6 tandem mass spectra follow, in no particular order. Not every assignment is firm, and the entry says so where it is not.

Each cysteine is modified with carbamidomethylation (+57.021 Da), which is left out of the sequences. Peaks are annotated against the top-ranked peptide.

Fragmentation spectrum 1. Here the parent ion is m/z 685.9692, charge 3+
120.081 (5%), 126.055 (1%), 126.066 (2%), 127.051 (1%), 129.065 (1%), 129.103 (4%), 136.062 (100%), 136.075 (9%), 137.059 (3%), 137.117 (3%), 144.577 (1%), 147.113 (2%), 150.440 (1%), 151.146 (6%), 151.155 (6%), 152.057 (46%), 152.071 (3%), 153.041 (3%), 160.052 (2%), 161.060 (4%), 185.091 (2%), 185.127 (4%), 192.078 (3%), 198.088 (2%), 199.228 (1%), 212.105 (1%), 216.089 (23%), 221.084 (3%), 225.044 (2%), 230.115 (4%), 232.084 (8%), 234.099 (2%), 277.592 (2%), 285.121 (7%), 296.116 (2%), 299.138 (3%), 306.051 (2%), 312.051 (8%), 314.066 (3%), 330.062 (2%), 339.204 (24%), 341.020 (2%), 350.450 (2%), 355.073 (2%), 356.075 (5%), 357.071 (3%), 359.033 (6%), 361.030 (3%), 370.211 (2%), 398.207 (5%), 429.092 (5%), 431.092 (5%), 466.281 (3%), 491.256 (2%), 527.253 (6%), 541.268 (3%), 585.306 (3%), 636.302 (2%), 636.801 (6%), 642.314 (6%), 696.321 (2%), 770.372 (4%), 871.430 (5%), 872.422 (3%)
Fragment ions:
- y1 +R[Label:13C(6)15N(4)], 185.127
- y3 +PG, 339.204
- y5 +SD, 541.268
- y6 +T, 642.314
- y7 +Q, 770.372
- y8 +T, 871.430
- b2-18, 198.088
- b3-98, 285.121
- b4-98, 398.207
- b7-98, 696.321
- int. PNS, 299.138
- int. PNSLD, 527.253
- imm. Y, 136.075
- y8 M+1, 872.422
Best hit: SQS[Phospho]LPNSLDYTQTSDPGR[Label:13C(6)15N(4)] (40%); or SQSLPNS[Phospho]LDYTQTSDPGR[Label:13C(6)15N(4)] (35%); or S[Phospho]QSLPNSLDYTQTSDPGR[Label:13C(6)15N(4)] (10%); or SQSLPNSLDY[Phospho]TQTSDPGR[Label:13C(6)15N(4)] (5%)
Same sequence; the site is what is uncertain.
Organism: Homo sapiens; Precursor neutral mass: 2054.886 Da

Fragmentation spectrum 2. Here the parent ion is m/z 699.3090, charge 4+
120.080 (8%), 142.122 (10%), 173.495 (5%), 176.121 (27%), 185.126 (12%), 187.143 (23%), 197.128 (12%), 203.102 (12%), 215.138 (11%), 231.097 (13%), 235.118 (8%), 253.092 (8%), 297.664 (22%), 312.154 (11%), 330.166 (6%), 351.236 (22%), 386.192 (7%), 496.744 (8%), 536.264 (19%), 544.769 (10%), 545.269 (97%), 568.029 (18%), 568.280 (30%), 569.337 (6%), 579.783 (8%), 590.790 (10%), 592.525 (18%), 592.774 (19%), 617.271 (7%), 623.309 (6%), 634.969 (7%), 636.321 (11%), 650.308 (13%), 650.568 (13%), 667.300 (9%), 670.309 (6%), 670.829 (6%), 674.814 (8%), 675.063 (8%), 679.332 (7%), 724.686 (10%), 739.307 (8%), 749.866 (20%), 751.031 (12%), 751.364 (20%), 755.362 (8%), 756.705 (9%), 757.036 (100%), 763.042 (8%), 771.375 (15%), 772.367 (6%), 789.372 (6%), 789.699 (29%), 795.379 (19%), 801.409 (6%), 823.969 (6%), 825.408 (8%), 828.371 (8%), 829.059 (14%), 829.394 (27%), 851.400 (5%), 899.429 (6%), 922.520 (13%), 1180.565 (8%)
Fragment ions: none
Best hit: no peptide assigned
Precursor neutral mass: 2793.207 Da

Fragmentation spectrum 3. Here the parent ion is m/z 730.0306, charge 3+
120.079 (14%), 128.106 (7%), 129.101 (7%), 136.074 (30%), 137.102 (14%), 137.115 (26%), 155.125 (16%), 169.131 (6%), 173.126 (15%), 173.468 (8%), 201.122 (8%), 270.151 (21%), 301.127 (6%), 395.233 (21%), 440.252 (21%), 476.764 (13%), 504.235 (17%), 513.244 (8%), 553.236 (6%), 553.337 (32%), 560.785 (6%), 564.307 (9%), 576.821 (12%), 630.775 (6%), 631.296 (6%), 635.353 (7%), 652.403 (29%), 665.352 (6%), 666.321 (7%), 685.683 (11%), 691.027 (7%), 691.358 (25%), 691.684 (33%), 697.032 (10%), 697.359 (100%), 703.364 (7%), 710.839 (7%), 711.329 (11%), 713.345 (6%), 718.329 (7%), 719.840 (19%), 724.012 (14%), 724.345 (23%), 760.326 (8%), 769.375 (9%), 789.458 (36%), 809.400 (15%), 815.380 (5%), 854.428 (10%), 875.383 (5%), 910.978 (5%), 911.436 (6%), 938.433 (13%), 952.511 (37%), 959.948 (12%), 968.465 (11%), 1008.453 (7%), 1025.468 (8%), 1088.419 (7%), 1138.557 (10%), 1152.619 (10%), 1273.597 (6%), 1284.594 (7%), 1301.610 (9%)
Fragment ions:
- y1 +K[Label:13C(6)15N(2)], 155.125
- y2 +D, 270.151
- y4 +GL, 440.252
- y5 +L, 553.337
- y6 +V, 652.403
- y7 +H, 789.458
- y7^2+, 395.233
- y8 +Y, 952.511
- y8^2+, 476.764
- y10 +SL, 1152.619
- y10^2+, 576.821
- b17^2+, 959.948
- y1-18, 137.115
- b5-98, 564.307
- b6-98, 665.352
- b8-98, 809.400
- b9-98, 938.433
- b10-98, 1025.468
- b10-98^2+, 513.244
- b11-98, 1138.557
- b12-98, 1301.610
- b13-98^2+, 719.840
- b14-98^2+, 769.375
- b16-98^2+, 854.428
- b17-98^2+, 910.978
- b18-98^2+, 968.465
- b18-18^2+, 1008.453
- parent-98^3+, 697.359
- parent-18^3+, 724.012
- parent-17^3+, 724.345
- int. SL-28, 173.126
- int. SL, 201.122
- int. YH, 301.127
- imm. Y, 136.074
Best hit: QR[Label:13C(6)15N(4)]SLS[Phospho]TSGESLYHVLGLDK[Label:13C(6)15N(2)] (35%); or QR[Label:13C(6)15N(4)]S[Phospho]LSTSGESLYHVLGLDK[Label:13C(6)15N(2)] (30%); or QR[Label:13C(6)15N(4)]SLSTS[Phospho]GESLYHVLGLDK[Label:13C(6)15N(2)] (20%); or QR[Label:13C(6)15N(4)]SLST[Phospho]SGESLYHVLGLDK[Label:13C(6)15N(2)] (10%)
Same sequence; the site is what is uncertain.
Organism: Homo sapiens; Precursor neutral mass: 2187.070 Da

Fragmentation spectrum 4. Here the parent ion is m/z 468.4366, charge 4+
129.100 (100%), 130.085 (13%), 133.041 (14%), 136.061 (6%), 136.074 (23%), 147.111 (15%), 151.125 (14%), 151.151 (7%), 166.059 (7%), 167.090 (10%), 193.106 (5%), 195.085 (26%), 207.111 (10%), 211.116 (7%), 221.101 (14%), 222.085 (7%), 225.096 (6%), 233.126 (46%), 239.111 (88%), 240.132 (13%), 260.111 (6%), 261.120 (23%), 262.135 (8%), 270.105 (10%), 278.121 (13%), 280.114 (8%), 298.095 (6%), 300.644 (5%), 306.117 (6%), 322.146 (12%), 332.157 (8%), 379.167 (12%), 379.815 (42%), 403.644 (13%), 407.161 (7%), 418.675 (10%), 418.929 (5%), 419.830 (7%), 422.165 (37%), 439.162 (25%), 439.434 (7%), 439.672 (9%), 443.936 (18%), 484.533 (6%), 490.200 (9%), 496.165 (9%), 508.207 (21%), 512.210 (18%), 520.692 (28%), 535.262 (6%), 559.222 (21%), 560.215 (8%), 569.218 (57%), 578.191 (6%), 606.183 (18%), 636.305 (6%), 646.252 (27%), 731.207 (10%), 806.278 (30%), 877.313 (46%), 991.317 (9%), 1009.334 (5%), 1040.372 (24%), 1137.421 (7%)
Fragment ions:
- y1 +K, 147.111
- y2 +D, 262.135
- y3 +C, 422.165
- y4 +H, 559.222
- y4^2+, 280.114
- y5 +S, 646.252
- y6 +C, 806.278
- y6^2+, 403.644
- y7 +A, 877.313
- y7^2+, 439.162
- y8 +Y, 1040.372
- y8^2+, 520.692
- y9 +P, 1137.421
- y9^2+, 569.218
- y9^3+, 379.815
- y12^3+ +GEK, 484.533
- b2 +TH, 239.111
- b5 +T[Phospho]GE, 606.183
- y1-18, 129.100
- y1-17, 130.085
- y9-18^2+, 560.215
- b2-18, 221.101
- b3-98, 322.146
- b4-98, 379.167
- b5-98, 508.207
- b6-98, 636.305
- b7-18^2+, 407.161
- a2, 211.116
- a5, 578.191
- parent-98^4+, 443.936
- int. SH, 225.096
- int. PY-28, 233.126
- int. PY, 261.120
- int. HC, 298.095
- int. PYA, 332.157
- int. T[Phospho]GEK, 496.165
- imm. C(cam), 133.041
- imm. Y, 136.074
Best hit: THT[Phospho]GEKPYACSHCDK (95%)
Mods: phosphorylation on T3; Molecular formula: C73H112N23O29PS2; Calculated mass: 1869.7175 Da; Error: -0.1 ppm; Explained intensity: 78%; Backbone bonds with an ion: 12 of 14; Organism: Homo sapiens; Precursor neutral mass: 1869.717 Da; Order not shown by the fragments: T1-H2, G4-E5

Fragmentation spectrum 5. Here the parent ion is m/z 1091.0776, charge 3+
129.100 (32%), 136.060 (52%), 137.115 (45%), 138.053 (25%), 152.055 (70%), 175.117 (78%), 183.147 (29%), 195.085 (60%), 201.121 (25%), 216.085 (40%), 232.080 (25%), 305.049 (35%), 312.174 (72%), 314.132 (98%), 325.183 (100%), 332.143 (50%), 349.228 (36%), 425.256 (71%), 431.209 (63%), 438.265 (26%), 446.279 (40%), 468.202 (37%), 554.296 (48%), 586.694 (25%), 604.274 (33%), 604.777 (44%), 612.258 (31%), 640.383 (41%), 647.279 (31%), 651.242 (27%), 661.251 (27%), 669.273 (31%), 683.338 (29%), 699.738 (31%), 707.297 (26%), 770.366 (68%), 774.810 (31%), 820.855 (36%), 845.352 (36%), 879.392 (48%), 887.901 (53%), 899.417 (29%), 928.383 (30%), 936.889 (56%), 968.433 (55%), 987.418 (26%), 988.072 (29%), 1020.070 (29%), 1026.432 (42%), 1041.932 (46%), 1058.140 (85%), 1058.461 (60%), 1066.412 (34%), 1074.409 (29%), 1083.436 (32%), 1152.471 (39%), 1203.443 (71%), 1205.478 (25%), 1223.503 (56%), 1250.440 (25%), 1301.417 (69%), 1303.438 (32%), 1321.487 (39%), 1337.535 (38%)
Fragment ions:
- y1 +R, 175.117
- y2 +H, 312.174
- y3 +L, 425.256
- y4 +E, 554.296
- y5 +E, 683.338
- y6 +S, 770.366
- y7 +E, 899.417
- y8 +S[Phospho], 1066.412
- b2 +GH, 195.085
- b3 +H, 332.143
- b4 +V, 431.209
- b6 +TD, 647.279
- b10^2+, 586.694
- b11 +E, 1301.417
- b12^2+ +P, 699.738
- y8-98, 968.433
- y10-98, 1250.440
- y11-98, 1321.487
- y11-98^2+, 661.251
- y13-98^2+, 774.810
- y16-98^2+, 936.889
- b3-18, 314.132
- b8-98, 845.352
- b10-98, 1074.409
- b11-98, 1203.443
- b13-98^2+, 707.297
- b15-98^2+, 820.855
- int. VT, 201.121
- int. PLN, 325.183
- int. PLNL, 438.265
Best hit: GHHVTDS[Phospho]ENDEPLNLNAS[Phospho]DS[Phospho]ESEELHR (95%)
Mods: phosphorylation on S7, phosphorylation on S18 and phosphorylation on S20; Molecular formula: C122H190N39O61P3; Calculated mass: 3270.2177 Da; Error: -2.1 ppm; Explained intensity: 52%; Backbone bonds with an ion: 15 of 26; Organism: Homo sapiens; Precursor neutral mass: 3270.211 Da; Order not shown by the fragments: G1-H2, T5-D6, S7-D10, L13-D19

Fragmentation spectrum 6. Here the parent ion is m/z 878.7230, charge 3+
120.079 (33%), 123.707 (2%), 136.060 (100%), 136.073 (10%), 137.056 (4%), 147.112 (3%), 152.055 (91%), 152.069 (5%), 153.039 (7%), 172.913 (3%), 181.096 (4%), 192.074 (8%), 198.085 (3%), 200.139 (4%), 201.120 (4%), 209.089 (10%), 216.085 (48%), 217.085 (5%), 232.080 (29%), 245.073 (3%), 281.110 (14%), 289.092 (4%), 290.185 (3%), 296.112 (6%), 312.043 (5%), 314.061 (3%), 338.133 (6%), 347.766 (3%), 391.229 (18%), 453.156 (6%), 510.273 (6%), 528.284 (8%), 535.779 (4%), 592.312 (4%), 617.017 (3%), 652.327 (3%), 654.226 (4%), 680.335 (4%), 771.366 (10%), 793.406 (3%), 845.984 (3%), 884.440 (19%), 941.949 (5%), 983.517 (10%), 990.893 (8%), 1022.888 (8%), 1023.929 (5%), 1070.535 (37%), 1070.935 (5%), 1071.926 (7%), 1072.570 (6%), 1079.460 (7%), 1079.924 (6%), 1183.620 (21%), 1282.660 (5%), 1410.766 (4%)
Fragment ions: none
Best hit: not identified
Precursor neutral mass: 2633.147 Da

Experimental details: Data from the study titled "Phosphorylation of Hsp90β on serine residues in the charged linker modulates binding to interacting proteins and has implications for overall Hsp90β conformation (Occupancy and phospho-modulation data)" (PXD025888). The sample material stems from Homo sapiens. Instrument = Orbitrap Fusion.